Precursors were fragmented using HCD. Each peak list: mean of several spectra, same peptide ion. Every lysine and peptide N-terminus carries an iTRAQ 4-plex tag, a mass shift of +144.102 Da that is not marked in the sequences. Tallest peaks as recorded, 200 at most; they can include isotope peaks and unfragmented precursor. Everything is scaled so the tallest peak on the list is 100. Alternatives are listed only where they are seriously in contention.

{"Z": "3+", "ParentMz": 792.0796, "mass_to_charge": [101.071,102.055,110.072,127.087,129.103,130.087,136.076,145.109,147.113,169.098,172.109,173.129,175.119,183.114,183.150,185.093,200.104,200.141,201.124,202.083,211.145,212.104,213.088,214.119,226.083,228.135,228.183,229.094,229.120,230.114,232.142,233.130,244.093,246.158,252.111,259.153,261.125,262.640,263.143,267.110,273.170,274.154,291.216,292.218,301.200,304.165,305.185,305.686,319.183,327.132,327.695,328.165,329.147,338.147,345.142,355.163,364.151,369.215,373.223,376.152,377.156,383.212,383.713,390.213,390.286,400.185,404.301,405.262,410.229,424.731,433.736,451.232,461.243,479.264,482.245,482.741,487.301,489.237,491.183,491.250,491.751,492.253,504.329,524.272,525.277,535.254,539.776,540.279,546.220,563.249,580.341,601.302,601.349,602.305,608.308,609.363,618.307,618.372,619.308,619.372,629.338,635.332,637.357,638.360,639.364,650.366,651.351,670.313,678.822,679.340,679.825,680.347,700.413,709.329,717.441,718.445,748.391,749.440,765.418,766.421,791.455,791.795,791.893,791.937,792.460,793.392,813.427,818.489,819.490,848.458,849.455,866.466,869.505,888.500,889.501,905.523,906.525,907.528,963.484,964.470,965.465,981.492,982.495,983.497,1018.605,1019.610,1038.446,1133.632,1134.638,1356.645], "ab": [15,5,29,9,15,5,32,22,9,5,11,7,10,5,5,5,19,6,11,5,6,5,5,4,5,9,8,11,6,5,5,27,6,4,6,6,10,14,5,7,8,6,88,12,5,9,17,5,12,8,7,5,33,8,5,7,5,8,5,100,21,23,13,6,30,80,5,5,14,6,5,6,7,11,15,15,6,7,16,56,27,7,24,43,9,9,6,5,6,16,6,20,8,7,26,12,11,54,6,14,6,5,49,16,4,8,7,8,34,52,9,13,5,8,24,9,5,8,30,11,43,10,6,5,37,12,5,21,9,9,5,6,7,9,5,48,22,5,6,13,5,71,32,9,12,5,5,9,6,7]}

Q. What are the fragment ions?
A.
mz,ion
291.216,y1 +K
390.286,y2 +V
504.329,y3 +N
618.372,y4 +N
717.441,y5 +V
818.489,y6 +T
905.523,y7 +S
1018.605,y8 +I
1133.632,y9 +D
273.170,b1 +Q
410.229,b2 +H
524.272,b3 +N
262.640,b3++
637.357,b4 +I
319.183,b4++
765.418,b5 +Q
383.212,b5++
866.466,b6 +T
433.736,b6++
981.492,b7 +D
491.250,b7++
539.776,b8++ +P
1356.645,b10 +YD
678.822,b10++
487.301,y3-NH3
601.349,y4-NH3
700.413,y5-NH3
888.500,y7-NH3
748.391,b5-NH3
848.458,b6-H2O
424.731,b6-H2O++
963.484,b7-H2O
964.470,b7-NH3
482.245,b7-H2O++
670.313,b10-NH3++
609.363,a4
173.129,IS-CO internal
183.114,IS-H2O internal
185.093,DP-CO internal
200.141,NI-CO internal
201.124,IS internal
212.104,QT-H2O internal
213.088,DP internal
214.119,VN internal
228.135,NI internal
229.094,NN internal
229.120,DI internal
230.114,QT internal
233.130,PY-CO internal
252.111,HN internal
261.125,PY internal
327.132,QTD-H2O internal
328.165,VNN internal
345.142,QTD internal
376.152,DPY internal
489.237,PYDI internal
491.183,DPYD internal
101.071,imm Q
110.072,imm H
136.076,imm Y
145.109,intact tag
263.143,b3++ iso1
292.218,y1 iso1
377.156,DPY internal iso1
383.713,b5++ iso1
482.741,b7-H2O++ iso1
491.751,b7++ iso1
492.253,b7++ iso2
525.277,b3 iso1
540.279,b8++ iso1
619.372,y4 iso1
638.360,b4 iso1
639.364,b4 iso2
718.445,y5 iso1
766.421,b5 iso1
819.490,y6 iso1
849.455,b6-H2O iso1
889.501,y7-NH3 iso1
906.525,y7 iso1
907.528,y7 iso2
965.465,b7-NH3 iso1
982.495,b7 iso1
983.497,b7 iso2
1019.610,y8 iso1
1134.638,y9 iso1

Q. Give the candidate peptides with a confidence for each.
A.
* QHNIQTDPYDISTVNNVK, almost certain

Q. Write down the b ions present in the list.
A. b1, b2, b3, b4, b5, b6, b7, b8 and b10.